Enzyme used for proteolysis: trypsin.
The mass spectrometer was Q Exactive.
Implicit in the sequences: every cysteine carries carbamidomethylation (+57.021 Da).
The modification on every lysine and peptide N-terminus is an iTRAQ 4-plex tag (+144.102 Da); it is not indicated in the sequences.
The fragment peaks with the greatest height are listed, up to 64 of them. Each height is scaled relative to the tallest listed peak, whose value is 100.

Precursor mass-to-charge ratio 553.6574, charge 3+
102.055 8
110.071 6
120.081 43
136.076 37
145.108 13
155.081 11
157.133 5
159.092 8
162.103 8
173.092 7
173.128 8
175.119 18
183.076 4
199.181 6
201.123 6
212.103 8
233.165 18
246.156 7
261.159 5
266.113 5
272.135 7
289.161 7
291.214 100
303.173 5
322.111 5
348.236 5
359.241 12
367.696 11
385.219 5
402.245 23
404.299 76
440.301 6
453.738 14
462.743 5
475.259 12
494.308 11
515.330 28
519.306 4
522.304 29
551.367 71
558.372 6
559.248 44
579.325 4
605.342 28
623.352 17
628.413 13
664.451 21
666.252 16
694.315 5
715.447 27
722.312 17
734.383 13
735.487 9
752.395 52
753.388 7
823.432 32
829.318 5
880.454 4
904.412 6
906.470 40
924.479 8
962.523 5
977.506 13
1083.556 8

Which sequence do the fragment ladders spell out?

Precursor neutral mass is 1657.950 Da (m/z 553.6574, charge state 3+).

y ions in order from the C-terminus, measured from water plus a proton (19.018):
y1 291.214: +272.196 = K(+144.10)
y2 404.299: +113.085 = L/I
y3 551.367: +147.068 = F
y4 664.451: +113.084 = L/I
y5 735.487: +71.036 = A
The gap from the last y ion to the whole peptide (MH+) is 923.47, which corresponds to an open gap

b ladder (N-terminus first), start = proton (1.007):
b1 246.156: +245.149 = T with the terminal +144.10
b2 359.241: +113.085 = L/I
b3 522.304: +163.063 = Y
b4 623.352: +101.048 = T
b5 752.395: +129.043 = E
b6 823.432: +71.037 = A
b7 924.479: +101.047 = T

The peptide that matches is TLYTEATALFIK, with a calculated mass of 1657.953 Da. These steps cannot tell L from I.

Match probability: 0.99
Matched peaks: Imm-E 102.055 | Imm-F 120.081 | Imm-Y 136.076 | tag ion 145.108 | internal AT-H2O 155.081 | internal AT 173.092 | internal LF-CO 233.165 | b1 246.156 | internal LF 261.159 | y1 291.214 | b2 359.241 | y2 404.299 | a3 494.308 | b3 522.304 | y3 551.367 | b4-H2O 605.342 | b4 623.352 | y4 664.451 | b5-H2O 734.383 | y5 735.487 | b5 752.395 | b6 823.432 | b7-H2O 906.470 | b7 924.479 | b8-H2O 977.506